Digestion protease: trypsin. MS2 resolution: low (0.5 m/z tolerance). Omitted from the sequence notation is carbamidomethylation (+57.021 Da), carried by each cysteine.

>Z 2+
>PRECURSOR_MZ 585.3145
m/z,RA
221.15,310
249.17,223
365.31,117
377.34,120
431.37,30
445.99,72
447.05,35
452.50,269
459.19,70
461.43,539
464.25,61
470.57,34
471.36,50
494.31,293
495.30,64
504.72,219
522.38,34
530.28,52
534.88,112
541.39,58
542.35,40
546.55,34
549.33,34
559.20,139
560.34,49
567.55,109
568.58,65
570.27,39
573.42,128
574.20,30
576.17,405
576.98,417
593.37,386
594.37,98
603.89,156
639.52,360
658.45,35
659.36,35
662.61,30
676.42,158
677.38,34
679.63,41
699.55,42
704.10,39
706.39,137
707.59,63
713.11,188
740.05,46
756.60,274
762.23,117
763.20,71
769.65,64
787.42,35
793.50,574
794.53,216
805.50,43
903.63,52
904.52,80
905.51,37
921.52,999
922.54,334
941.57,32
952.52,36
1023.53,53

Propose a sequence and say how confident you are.
TFQSLVEFAK
Match probability: 0.99

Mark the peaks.
221.15 is a2+ | 249.17 is b2+ | 365.31 is y3+ | 377.34 is b3+ | 452.50 is y8-H2O++ | 461.43 is y8++ | 464.25 is b4+ | 494.31 is y4+ | 495.30 is y4+ iso1 | 534.88 is y9++ | 549.33 is a5+ | 576.17 is parent-H2O++ | 593.37 is y5+ | 594.37 is y5+ iso1 | 658.45 is b6-H2O+ | 676.42 is b6+ | 677.38 is b6+ iso1 | 706.39 is y6+ | 787.42 is b7-H2O+ | 793.50 is y7+ | 794.53 is y7+ iso1 | 805.50 is b7+ | 903.63 is y8-H2O+ | 904.52 is y8-NH3+ | 905.51 is y8-NH3+ iso1 | 921.52 is y8+ | 922.54 is y8+ iso1 | 952.52 is b8+ | 1023.53 is b9+

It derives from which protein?
Large ribosomal subunit protein bL20m (A0A8W8K8H3), residues 122 to 131; it is shared, with other genes numbering 1.

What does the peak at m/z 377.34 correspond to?
It is b3+ at m/z 377.34: the first 3 residues (TFQ), charge 1+.